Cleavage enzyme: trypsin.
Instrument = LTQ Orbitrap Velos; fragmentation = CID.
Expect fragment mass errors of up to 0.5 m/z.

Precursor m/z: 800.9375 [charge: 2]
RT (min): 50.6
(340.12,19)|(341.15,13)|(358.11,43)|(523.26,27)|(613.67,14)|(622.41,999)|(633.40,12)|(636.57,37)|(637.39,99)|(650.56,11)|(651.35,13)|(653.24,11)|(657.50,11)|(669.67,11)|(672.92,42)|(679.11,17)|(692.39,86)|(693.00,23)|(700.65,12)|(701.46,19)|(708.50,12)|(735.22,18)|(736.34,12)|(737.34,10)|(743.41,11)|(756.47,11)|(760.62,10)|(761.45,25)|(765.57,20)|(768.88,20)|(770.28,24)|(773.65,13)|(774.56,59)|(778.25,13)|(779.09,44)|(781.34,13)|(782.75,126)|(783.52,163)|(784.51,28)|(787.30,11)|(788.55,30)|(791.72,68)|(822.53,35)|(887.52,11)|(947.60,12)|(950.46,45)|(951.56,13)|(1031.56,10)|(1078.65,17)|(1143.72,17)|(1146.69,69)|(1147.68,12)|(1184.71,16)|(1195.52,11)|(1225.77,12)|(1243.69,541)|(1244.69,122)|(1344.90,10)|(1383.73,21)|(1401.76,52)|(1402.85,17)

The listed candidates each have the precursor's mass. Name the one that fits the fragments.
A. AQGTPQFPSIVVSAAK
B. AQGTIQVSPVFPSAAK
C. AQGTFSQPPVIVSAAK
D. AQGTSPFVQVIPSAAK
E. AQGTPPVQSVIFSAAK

Answer: E (AQGTPPVQSVIFSAAK). b and y ion matches: 12 for A, 10 for B, 11 for C, 11 for D and 19 for E.

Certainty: 99%
Fragment matches:
m/z 358.11: b4
m/z 523.26: y5
m/z 622.41: y12^2+
m/z 672.92: y13^2+
m/z 692.39: y14-18^2+
m/z 761.45: b8-18
m/z 765.57: y15^2+
m/z 822.53: y8
m/z 950.46: y9
m/z 951.56: y9 iso1
m/z 1146.69: y11
m/z 1147.68: y11 iso1
m/z 1243.69: y12
m/z 1244.69: y12 iso1
m/z 1401.76: y14
m/z 1402.85: y14 iso1